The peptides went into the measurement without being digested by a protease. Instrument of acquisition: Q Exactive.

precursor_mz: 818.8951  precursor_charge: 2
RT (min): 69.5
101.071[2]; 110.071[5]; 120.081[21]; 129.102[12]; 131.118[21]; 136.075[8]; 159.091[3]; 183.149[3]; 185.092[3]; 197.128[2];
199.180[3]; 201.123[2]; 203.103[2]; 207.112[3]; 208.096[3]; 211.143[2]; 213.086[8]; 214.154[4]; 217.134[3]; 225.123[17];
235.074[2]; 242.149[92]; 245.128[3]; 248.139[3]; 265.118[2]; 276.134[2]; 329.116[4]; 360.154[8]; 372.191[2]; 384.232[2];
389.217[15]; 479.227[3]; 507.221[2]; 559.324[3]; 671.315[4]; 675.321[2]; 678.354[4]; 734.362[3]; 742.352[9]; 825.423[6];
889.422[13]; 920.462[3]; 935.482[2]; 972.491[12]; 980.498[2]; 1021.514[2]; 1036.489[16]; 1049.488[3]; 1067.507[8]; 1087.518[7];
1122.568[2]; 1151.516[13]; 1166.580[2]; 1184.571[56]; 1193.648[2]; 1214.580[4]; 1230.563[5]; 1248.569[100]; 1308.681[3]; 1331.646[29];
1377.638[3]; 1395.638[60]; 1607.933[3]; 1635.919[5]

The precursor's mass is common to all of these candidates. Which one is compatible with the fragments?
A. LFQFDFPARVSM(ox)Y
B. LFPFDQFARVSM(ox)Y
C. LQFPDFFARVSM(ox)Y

Option C.

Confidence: very strong
Explained peaks: 329.116 (y2) | 671.315 (y5) | 742.352 (y6) | 889.422 (y7) | 1036.489 (y8) | 1151.516 (y9) | 1248.569 (y10) | 1395.638 (y11) | 242.149 (b2) | 389.217 (b3) | 1122.568 (b9) | 1308.681 (b11) | 265.118 (y2-CH4SO) | 678.354 (y6-CH4SO) | 825.423 (y7-CH4SO) | 972.491 (y8-CH4SO) | 1087.518 (y9-CH4SO) | 1184.571 (y10-CH4SO) | 1230.563 (y10-H2O) | 1331.646 (y11-CH4SO) | 225.123 (b2-NH3) | 372.191 (b3-NH3) | 214.154 (a2) | 185.092 (internal PD-CO) | 213.086 (internal PD) | 217.134 (internal FP-CO) | 235.074 (internal SM(ox)) | 245.128 (internal FP) | 248.139 (internal QF-CO) | 276.134 (internal QF) | 360.154 (internal FPD) | 507.221 (internal FPDF) | 734.362 (internal PDFFAR) | 101.071 (Imm-Q) | 120.081 (Imm-F) | 136.075 (Imm-Y)